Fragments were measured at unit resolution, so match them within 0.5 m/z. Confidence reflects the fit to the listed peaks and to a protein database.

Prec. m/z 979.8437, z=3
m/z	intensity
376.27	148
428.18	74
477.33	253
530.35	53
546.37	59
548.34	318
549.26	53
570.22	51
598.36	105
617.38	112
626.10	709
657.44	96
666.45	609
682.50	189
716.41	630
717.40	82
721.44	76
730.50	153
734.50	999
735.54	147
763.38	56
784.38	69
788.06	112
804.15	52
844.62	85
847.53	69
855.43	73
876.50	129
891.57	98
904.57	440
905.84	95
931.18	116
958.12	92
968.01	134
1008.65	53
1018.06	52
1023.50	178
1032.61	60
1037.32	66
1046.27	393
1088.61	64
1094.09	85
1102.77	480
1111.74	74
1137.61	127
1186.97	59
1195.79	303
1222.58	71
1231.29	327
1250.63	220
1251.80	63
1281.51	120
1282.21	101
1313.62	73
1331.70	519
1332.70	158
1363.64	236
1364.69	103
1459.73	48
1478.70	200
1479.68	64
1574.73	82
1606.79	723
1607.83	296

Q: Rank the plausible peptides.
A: [TMT6plex]-STQAVC[Carbamidomethyl]FNLLDQPDSQGIWATK[TMT6plex]
Estimated probability: 99%

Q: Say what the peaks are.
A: 376.27 y1, 477.33 y2, 548.34 y3, 734.50 y4, 847.53 y5, 904.57 y6, 1032.61 y7, 1331.70 y10, 666.45 y10²⁺, 1459.73 y11, 730.50 y11²⁺, 1574.73 y12, 788.06 y12²⁺, 844.62 y13²⁺, 958.12 y15²⁺, 1111.74 y17²⁺, 546.37 b3, 617.38 b4, 716.41 b5, 876.50 b6, 1023.50 b7, 1137.61 b8, 1250.63 b9, 626.10 b9²⁺, 1363.64 b10, 682.50 b10²⁺, 1478.70 b11, 1606.79 b12, 804.15 b12²⁺, 1046.27 b17²⁺, 1102.77 b18²⁺, 1195.79 b19²⁺, 1231.29 b20²⁺, 1281.51 b21²⁺, 530.35 y3-H2O, 1313.62 y10-H2O, 721.44 y11-H2O²⁺, 1008.65 b16-H2O²⁺, 549.26 y3 13C, 735.54 y4 13C, 1251.80 b9 13C, 1332.70 y10 13C, 1364.69 b10 13C, 1479.68 b11 13C, 1607.83 b12 13C

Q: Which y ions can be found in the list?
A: y1, y2, y3, y4, y5, y6, y7, y10, y11, y12, y13, y15 and y17.